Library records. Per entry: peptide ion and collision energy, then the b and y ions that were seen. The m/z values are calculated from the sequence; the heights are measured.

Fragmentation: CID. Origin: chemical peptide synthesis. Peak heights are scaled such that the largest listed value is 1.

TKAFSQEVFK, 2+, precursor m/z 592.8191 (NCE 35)
230.150 0.19 = b2+
294.181 0.05 = y2+
301.187 0.08 = b3+
393.250 0.05 = y3+
448.255 0.08 = b4+
522.292 0.03 = y4+
535.287 0.02 = b5+
542.295 0.16 = y9++
650.351 0.05 = y5+
663.346 0.02 = b6+
737.383 0.26 = y6+
792.389 0.04 = b7+
884.451 0.40 = y7+
891.457 0.08 = b8+
955.488 1.00 = y8+
1038.526 0.07 = b9+

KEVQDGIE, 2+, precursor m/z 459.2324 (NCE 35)
148.060 0.30 = y1+
258.145 0.01 = b2+
261.145 0.02 = y2+
300.653 0.01 = b5++
318.166 0.03 = y3+
329.164 0.03 = b6++
357.213 0.13 = b3+
385.706 0.17 = b7++
433.193 0.12 = y4+
485.272 0.12 = b4+
561.251 0.08 = y5+
600.299 0.05 = b5+
657.320 0.12 = b6+
660.320 0.03 = y6+
770.404 1.00 = b7+

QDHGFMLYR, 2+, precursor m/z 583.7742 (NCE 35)
175.119 0.05 = y1+
244.093 0.07 = b2+
338.182 0.09 = y2+
358.645 0.02 = b6++
365.191 0.02 = y5++
381.152 0.03 = b3+
415.187 0.01 = b7++
438.173 0.11 = b4+
451.266 0.05 = y3+
462.231 1.00 = y7++
496.718 0.01 = b8++
519.745 0.09 = y8++
716.282 0.02 = b6+
729.375 0.06 = y5+
786.397 0.18 = y6+
829.366 0.04 = b7+
923.456 0.15 = y7+
992.429 0.06 = b8+